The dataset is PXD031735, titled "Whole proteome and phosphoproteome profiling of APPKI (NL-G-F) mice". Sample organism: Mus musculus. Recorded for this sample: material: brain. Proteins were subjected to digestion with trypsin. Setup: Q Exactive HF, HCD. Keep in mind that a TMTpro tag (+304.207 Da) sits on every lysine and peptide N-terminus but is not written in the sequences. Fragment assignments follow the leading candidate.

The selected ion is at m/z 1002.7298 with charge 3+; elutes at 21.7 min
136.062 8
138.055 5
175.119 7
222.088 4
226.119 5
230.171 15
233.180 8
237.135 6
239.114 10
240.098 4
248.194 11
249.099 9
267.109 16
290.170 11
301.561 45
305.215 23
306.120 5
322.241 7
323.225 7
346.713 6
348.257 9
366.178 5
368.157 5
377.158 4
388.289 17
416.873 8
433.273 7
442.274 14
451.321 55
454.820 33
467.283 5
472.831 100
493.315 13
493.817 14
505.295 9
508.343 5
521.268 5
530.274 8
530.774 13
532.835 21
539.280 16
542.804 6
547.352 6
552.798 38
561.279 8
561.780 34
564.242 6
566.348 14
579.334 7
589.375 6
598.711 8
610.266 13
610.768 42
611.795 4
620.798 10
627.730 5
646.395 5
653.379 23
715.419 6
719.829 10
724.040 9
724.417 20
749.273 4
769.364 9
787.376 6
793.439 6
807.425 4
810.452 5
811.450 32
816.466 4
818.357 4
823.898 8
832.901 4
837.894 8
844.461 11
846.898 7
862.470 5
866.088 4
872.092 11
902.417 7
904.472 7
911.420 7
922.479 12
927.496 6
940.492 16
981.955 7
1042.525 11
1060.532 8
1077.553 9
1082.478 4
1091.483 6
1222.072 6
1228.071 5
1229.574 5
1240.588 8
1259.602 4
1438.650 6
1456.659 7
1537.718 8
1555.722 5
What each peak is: no ion series assigned
ID: unknown
Neutral mass: 3005.168 Da